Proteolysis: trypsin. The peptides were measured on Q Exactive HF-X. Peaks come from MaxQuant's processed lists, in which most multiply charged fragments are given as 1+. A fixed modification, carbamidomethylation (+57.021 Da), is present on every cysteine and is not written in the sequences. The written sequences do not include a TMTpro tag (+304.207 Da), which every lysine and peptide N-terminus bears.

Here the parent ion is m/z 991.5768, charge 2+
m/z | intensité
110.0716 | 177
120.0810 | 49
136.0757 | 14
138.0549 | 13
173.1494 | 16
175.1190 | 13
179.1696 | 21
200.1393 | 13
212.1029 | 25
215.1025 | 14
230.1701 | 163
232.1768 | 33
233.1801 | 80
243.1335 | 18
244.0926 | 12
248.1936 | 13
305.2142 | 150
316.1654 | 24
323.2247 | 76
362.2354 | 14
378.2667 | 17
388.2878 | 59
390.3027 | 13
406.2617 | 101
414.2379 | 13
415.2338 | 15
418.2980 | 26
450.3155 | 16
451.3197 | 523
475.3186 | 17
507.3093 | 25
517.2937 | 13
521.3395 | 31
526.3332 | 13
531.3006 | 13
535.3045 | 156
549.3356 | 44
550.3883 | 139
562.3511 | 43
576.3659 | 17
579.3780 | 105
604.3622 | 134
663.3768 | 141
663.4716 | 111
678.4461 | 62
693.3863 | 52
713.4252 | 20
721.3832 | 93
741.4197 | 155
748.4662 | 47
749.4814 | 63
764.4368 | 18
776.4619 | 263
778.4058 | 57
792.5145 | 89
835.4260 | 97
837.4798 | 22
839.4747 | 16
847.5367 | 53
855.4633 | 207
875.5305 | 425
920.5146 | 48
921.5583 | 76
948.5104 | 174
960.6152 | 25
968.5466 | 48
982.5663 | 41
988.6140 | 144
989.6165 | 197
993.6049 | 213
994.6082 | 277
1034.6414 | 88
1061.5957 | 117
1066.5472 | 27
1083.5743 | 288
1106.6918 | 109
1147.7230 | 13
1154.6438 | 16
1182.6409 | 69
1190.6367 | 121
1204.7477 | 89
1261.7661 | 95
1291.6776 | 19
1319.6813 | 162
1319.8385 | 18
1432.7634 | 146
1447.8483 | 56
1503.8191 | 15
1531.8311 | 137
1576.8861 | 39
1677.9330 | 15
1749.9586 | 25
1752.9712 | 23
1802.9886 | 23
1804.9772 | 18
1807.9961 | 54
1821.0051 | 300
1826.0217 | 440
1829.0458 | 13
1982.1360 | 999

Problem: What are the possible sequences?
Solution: TEWGGLLEELVK
Conf.: confident

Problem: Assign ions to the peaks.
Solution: {"prec": 1982.1360, "y1": 451.3197, "b6": 948.5104, "b9": 1319.6813, "b2": 535.3045, "tag ion": 305.2142, "b10": 1432.7634, "y2": 550.3883, "b11": 1531.8311, "b8": 1190.6367, "b7": 1061.5957, "y3": 663.4716, "b1": 406.2617, "b5": 835.4260, "y9": 1261.7661, "b3": 721.3832, "y4": 792.5145, "y8": 1204.7477, "y6": 1034.6414, "y5": 921.5583, "b4": 778.4058, "y10": 1447.8483, "a3": 693.3863, "a6": 920.5146, "prec-H2O 2+": 982.5663, "y11": 1576.8861, "a2": 507.3093, "a9": 1291.6776, "a1": 378.2667, "b2-H2O": 517.2937, "y7": 1147.7230}

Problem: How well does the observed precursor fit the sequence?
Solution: Calc. m/z 991.5763, error +0.5 ppm.

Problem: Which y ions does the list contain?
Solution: y1, y2, y3, y4, y5, y6, y7, y8, y9, y10 and y11.